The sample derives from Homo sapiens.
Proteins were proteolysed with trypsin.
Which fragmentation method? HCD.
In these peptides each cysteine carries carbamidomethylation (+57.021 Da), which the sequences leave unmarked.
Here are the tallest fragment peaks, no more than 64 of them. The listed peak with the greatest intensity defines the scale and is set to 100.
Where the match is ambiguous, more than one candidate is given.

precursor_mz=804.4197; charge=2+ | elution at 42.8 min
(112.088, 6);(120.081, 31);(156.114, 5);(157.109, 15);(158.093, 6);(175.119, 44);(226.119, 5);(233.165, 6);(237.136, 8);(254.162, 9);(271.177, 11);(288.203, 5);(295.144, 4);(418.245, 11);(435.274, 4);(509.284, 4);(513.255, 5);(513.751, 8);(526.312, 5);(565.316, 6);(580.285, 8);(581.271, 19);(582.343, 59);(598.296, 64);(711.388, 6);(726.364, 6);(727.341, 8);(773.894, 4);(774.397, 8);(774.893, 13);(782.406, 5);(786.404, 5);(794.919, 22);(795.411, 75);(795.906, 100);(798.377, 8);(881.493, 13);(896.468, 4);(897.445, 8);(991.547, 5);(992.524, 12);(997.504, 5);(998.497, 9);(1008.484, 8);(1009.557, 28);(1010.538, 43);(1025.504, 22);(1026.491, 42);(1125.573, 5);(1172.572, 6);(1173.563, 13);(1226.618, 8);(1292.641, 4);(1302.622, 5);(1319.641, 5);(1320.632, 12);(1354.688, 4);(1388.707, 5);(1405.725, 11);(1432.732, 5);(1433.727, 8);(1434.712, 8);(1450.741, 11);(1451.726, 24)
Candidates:
1) RPQTDQ[+0.9840]AVEFFIR (confidence 0.90)
PTMs: deamidation on Q6; Molecular formula: C72H110N20O22; Calculated mass: 1606.8104 Da; Error: +9.0 ppm; Share of listed intensity explained: 81%; Backbone bonds with an ion: 12 of 12; Taxon: Homo sapiens; Observed mass: 1606.825 Da; Order not fixed by the main ion series: none
Fragment matches: y1 (175.119) | y2 (288.203) | y3 (435.274) | y4 (582.343) | y5 (711.388) | y7 (881.493) | y8 (1010.538) | y9 (1125.573) | y10 (1226.618) | y11 (1354.688) | y12 (1451.726) | y12^2 (726.364) | b2 (254.162) | b5 (598.296) | b6 (727.341) | b7 (798.377) | b8 (897.445) | b9 (1026.491) | b9^2 (513.751) | b10 (1173.563) | b11 (1320.632) | b12 (1433.727) | y1-H2O (157.109) | y1-NH3 (158.093) | y2-NH3 (271.177) | y3-NH3 (418.245) | y4-NH3 (565.316) | y8-H2O (992.524) | y12-NH3 (1434.712) | b2-NH3 (237.136) | b5-H2O (580.285) | b5-NH3 (581.271) | b9-H2O (1008.484) | b11-H2O (1302.622) | a9 (998.497) | a11 (1292.641) | a12 (1405.725) | precursor-H2O^2 (795.411) | precursor-NH3^2 (795.906) | internal PQ (226.119) | internal FF (295.144) | immonium R-NH3 (112.088) | immonium F (120.081)